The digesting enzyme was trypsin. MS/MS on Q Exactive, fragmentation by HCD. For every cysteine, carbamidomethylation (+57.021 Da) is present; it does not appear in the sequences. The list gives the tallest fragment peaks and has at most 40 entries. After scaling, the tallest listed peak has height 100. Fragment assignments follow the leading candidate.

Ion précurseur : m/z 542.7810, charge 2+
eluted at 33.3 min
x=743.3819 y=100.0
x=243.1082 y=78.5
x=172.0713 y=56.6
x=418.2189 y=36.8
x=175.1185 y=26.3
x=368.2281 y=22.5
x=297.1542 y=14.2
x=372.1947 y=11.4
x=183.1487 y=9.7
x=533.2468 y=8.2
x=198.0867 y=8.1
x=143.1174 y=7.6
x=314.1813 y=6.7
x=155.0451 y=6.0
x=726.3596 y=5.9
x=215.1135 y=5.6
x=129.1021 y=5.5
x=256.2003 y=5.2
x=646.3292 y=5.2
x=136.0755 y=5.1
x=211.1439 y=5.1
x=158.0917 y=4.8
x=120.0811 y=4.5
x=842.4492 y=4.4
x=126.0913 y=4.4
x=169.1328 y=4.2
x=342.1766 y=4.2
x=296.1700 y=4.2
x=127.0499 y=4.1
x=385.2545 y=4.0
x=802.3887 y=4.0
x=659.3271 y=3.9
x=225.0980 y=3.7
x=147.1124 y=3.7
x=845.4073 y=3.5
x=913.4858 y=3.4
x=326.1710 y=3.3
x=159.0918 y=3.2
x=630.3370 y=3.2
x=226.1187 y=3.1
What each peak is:
| m/z | ion |
|---|---|
| 175.12 | y1 |
| 418.22 | y3 |
| 533.25 | y4 |
| 646.33 | y5 |
| 743.38 | y6 |
| 372.19 | y6++ |
| 842.45 | y7 |
| 913.49 | y8 |
| 172.07 | b2 |
| 243.11 | b3 |
| 342.18 | b4 |
| 158.09 | y1-NH3 |
| 726.36 | y6-NH3 |
| 155.05 | b2-NH3 |
| 225.10 | b3-H2O |
| 215.11 | a3 |
| 314.18 | a4 |
| 183.15 | int. PI-CO |
| 211.14 | int. PI |
| 326.17 | int. PID |
| 159.09 | W immonium |
Call: GNAVPIDGWR, probability 99%
PTMs: none | Monoisotopic mass: 1083.5461 Da | Precursor mass error: +1.2 ppm | Matched intensity: 77% | Backbone bonds with an ion: 7 of 9 | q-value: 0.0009 | Measured neutral mass: 1083.547 Da | Order taken from the database: G1-N2, G8-W9